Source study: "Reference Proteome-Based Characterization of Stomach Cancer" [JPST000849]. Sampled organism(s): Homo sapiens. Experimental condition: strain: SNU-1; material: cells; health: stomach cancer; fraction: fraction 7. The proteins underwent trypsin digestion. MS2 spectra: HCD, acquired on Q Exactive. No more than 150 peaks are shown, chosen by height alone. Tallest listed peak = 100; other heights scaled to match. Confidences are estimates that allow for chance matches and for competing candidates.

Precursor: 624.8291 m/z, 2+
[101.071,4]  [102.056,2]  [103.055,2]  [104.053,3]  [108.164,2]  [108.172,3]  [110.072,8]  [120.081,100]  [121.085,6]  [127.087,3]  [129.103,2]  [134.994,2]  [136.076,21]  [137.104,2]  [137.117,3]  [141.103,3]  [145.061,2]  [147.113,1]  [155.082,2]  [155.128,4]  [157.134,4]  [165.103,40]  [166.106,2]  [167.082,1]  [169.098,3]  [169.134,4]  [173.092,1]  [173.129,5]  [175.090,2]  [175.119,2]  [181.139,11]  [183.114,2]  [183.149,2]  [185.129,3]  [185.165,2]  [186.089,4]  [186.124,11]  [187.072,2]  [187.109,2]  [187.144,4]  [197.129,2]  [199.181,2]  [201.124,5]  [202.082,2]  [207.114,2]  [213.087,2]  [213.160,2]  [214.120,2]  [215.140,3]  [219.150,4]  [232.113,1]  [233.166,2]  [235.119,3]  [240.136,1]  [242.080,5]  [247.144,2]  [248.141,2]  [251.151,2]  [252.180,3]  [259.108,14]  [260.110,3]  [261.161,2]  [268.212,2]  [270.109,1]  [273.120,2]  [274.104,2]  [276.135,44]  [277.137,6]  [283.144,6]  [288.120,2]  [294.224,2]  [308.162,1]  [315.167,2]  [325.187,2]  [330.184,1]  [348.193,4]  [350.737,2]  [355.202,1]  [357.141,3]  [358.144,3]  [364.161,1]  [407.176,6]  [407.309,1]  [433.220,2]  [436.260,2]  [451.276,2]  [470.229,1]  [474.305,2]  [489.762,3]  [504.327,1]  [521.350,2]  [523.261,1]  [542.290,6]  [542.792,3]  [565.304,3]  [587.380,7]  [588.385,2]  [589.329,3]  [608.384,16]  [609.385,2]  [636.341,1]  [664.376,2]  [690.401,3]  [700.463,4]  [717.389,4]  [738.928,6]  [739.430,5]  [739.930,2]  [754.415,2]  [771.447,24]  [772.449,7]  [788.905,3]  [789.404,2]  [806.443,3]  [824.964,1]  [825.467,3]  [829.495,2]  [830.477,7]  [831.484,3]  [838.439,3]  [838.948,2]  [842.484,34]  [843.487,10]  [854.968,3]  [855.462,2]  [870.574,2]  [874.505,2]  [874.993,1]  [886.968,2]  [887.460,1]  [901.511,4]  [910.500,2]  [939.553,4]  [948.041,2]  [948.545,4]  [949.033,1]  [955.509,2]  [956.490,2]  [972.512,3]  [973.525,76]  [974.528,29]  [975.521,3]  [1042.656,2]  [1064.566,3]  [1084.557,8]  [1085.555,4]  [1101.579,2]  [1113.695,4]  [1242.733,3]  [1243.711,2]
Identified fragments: y1 +R(+6) at 181.14 | y2 +L at 294.22 | y3 +L at 407.31 | y4 +N at 521.35 | y5 +S at 608.38 | y6 +Y at 771.45 | y7 +A at 842.48 | y8 +M at 973.53 | y9 +Q at 1101.58 | b2 +FQ at 276.14 | b3 +M at 407.18 | y4-17 at 504.33 | y6-17 at 754.42 | y8-18 at 955.51 | y8-17 at 956.49 | y9-17 at 1084.56 | y9-18^2+ at 542.29 | b2-17 at 259.11 | a2 at 248.14 | internal SN at 202.08 | internal SNL at 315.17 | immonium Q at 101.07 | immonium M at 104.05 | immonium F at 120.08 | immonium Y at 136.08 | immonium F iso1 at 121.09 | b2-17 iso1 at 260.11 | b2 iso1 at 277.14 | y9-18^2+ iso1 at 542.79 | y5 iso1 at 609.39 | y6 iso1 at 772.45 | y7 iso1 at 843.49 | y8 iso1 at 974.53 | y9-17 iso1 at 1085.56
Assignment: FQMAYSNLLR(+6)
Conf.: 99%
Modified residues: a heavy SILAC label on R10
Chemical formula: C50[13C]6H87N15O15S
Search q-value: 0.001
Source protein: Signal recognition particle 14 kDa protein (SRP14, P37108)
Residues: 79-88
Taxon: Homo sapiens